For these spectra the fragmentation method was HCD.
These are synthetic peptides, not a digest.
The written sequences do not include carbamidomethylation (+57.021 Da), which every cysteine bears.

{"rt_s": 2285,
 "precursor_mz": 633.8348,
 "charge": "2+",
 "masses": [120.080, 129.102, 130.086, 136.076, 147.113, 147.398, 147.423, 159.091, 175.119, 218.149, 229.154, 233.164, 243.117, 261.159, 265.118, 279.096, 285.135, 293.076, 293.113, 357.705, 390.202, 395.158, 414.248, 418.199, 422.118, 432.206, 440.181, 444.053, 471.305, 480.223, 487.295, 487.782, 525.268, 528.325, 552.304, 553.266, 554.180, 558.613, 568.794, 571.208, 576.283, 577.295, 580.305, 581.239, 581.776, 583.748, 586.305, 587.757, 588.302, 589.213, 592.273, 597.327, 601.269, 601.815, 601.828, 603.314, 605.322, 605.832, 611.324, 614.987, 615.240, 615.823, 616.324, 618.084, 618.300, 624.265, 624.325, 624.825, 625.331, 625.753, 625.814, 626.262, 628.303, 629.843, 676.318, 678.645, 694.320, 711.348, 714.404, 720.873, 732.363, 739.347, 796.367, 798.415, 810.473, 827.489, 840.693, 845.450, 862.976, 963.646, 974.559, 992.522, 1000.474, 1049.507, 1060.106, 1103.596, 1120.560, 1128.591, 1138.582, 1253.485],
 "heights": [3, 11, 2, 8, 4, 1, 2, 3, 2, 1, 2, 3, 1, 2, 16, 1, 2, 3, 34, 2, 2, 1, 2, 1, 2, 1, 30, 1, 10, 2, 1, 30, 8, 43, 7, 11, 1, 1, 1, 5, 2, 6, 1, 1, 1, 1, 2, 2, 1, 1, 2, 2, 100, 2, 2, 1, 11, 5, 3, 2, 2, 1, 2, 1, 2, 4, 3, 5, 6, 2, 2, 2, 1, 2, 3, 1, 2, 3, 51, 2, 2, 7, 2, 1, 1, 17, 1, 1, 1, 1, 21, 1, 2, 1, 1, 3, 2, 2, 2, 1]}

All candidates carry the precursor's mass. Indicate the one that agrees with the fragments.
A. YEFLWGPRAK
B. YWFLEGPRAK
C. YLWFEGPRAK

YEFLWGPRAK, option A. b and y ions with a match: 19 for A, 11 for B and 11 for C.

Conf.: 0.99
Assignments: immonium F at 120.080; y1-H2O at 129.102; y1-NH3 at 130.086; immonium Y at 136.076; y1 at 147.113; immonium W at 159.091; y2 at 218.149; internal-FL-CO at 233.164; internal-FL at 261.159; a2 at 265.118; b2 at 293.113; y6²⁺ at 357.705; internal-EFL at 390.202; y7²⁺ at 414.248; b3 at 440.181; y4 at 471.305; y8²⁺ at 487.782; b8²⁺ at 525.268; y5 at 528.325; y9²⁺ at 552.304; b4 at 553.266; internal-EFLW at 576.283; prec-H2O²⁺ at 624.825; prec-H2O²⁺ M+1 at 625.331; a5 at 711.348; y6 at 714.404; b5 at 739.347; b6 at 796.367; y7 at 827.489; y8 at 974.559; y9 at 1103.596; b9 at 1120.560